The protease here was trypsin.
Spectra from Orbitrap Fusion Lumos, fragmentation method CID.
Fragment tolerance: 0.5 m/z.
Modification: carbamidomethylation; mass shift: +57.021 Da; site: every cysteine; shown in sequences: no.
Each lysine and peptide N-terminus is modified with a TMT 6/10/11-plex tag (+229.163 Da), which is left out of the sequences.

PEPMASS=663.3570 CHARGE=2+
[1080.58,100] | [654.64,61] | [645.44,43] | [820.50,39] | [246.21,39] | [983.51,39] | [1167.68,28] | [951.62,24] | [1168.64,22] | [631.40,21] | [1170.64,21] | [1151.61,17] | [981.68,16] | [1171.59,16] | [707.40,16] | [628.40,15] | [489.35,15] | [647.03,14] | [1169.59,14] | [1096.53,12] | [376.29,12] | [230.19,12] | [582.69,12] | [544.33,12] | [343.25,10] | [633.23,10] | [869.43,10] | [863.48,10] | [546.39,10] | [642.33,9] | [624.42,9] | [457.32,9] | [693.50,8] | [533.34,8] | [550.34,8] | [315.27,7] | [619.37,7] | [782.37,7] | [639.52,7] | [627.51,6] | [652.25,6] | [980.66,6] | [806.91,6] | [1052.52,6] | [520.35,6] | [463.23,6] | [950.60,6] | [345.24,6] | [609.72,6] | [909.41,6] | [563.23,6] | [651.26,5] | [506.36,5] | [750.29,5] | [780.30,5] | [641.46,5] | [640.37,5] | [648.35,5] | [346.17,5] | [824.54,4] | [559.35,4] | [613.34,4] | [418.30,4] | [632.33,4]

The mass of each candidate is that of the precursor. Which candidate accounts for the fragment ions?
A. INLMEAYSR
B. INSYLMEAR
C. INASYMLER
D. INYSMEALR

Answer: B
Matching b and y ions: 5 for A, 14 for B, 6 for C and 7 for D.

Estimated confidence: 0.99
Fragment assignments: y2 (246.21), a1 (315.27), b1 (343.25), b2 (457.32), y4 (506.36), b3 (544.33), y5 (619.37), prec-H2O++ (654.64), b4 (707.40), y6 (782.37), b5 (820.50), y7 (869.43), b6 (951.62), y8 (983.51), b7 (1080.58), b8 (1151.61)